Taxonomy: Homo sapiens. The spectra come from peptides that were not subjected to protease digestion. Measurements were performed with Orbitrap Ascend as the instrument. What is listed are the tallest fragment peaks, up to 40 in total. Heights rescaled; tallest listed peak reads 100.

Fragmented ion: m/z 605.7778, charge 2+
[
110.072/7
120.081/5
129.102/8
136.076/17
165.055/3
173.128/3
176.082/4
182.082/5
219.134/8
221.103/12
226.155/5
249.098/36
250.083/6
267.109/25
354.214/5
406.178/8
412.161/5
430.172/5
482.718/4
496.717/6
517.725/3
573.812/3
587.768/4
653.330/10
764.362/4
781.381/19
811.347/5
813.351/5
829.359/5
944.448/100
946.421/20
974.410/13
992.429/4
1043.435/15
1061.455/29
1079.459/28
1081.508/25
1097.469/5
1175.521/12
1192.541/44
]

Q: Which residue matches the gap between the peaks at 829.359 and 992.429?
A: With a residue mass of 163.063, tyrosine (Y) matches the gap of 163.070.

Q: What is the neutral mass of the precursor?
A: Using (m/z − 1.00728) × 2, the mass is 1209.541 Da.

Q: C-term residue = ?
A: L/I, leucine or isoleucine.

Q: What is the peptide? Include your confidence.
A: EHYQRDYSL
Estimated confidence: secure

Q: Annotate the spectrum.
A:
mz,ion
110.07,imm. H
136.08,imm. Y
219.13,y2
249.10,b2-18
267.11,b2
406.18,b6-18^2
412.16,b3-18
430.17,b3
496.72,b7^2
653.33,y5
764.36,y6-17
781.38,y6
811.35,b6-18
829.36,b6
944.45,y7
974.41,b7-18
992.43,b7
1061.46,b8-18
1079.46,b8
1081.51,y8

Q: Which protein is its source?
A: Transmembrane and coiled-coil domains protein 1 (TMCC1, O94876), residues 485 to 493.

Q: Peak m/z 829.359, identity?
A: The ion b6 gives the peak at m/z 829.359; it corresponds to the first 6 residues (EHYQRD), charge 1+.

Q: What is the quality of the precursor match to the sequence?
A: Using the theoretical m/z of 605.7780, one obtains an error of -0.3 ppm.